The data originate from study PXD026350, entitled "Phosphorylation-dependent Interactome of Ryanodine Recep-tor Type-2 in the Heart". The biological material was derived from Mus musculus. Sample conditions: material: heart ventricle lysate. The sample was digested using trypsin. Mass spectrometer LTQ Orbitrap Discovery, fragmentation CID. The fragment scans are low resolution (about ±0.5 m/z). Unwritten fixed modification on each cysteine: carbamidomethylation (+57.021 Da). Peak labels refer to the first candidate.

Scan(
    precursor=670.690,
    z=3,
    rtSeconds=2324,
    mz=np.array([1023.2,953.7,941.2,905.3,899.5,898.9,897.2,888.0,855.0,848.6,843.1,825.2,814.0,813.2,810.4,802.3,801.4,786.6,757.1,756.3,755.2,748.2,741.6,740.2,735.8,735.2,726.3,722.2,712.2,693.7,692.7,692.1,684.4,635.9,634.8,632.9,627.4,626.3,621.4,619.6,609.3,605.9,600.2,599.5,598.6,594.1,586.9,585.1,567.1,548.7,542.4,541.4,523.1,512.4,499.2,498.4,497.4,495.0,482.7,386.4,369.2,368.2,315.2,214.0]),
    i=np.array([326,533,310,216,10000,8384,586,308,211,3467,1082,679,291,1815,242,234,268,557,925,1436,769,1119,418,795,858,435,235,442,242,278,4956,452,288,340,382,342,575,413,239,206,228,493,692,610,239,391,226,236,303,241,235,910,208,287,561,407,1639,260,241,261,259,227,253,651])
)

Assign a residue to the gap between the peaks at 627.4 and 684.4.
A gap of 57.0 fits glycine (G), residue mass 57.0.

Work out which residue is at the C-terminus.
Lysine, i.e. K.

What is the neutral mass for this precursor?
(m/z − 1.00728) × 3 = 2009.048 Da.

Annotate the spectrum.
541.4 y5+
801.4 y7+ +M[Oxidation]I
586.9 y10++ +GKW
692.7 y13++ +GPG
756.3 y14++ +Q
813.2 y15++ +I
848.6 y16++ +A
898.9 y17++ +T
214.0 b2+ +NV
315.2 b3+ +T
499.2 b5+ +AI
627.4 b6+ +Q
684.4 b7+ +G
512.4 b11++
735.8 b14++ +WM[Oxidation]I
748.2 y14-NH3++
368.2 b4-H2O+
369.2 b4-NH3+
542.4 y5+ isotope

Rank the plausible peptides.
{"NVTAIQGPGGKWM[Oxidation]IPPEAK": 0.99}

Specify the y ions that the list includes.
y5, y7, y10, y13, y14, y15, y16 and y17.

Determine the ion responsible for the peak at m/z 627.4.
Ion: b6+. m/z: 627.4. Corresponds to the first 6 residues (NVTAIQ), charge 1+.